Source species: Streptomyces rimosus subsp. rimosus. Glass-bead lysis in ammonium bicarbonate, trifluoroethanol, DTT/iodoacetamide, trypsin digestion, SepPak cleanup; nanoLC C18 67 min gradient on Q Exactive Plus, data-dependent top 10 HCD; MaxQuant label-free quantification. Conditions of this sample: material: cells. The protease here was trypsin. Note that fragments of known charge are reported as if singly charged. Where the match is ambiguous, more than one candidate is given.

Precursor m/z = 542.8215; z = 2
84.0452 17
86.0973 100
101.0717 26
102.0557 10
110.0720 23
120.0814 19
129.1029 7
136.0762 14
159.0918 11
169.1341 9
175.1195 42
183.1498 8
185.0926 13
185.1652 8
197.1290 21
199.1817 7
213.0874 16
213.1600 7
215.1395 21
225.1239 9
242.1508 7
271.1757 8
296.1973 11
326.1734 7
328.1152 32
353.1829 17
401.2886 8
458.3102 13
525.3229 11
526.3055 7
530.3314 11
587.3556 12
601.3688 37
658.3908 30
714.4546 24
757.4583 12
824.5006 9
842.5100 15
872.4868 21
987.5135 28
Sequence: ELQIAELLR - 0.99
Modified residues: none
Formula: C48H85N13O15
Calculated monoisotopic mass: 1083.6288 Da
Error: -0.3 ppm
Matched intensity: 51%
Cleavages seen: 6 of 8
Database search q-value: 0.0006
Protein match: Alkaline phosphatase D (phoD2, A0ABY3ZCH2)
Protein positions: 407-415
Protein's organism: Streptomyces rimosus
Order not fixed by the main ion series: E1-L2
Fragment matches: 86.0973 is Imm-L/I, 175.1195 is y1, 601.3688 is y5, 101.0717 is Imm-Q, 714.4546 is y6, 215.1395 is a2, 84.0452 is Imm-E-H2O, 353.1829 is b3-H2O, 842.5100 is y7, 530.3314 is y4, 102.0557 is a1, 225.1239 is b2-H2O, 824.5006 is y7-H2O, 271.1757 is y2-NH3, 401.2886 is y3, 242.1508 is internal LQ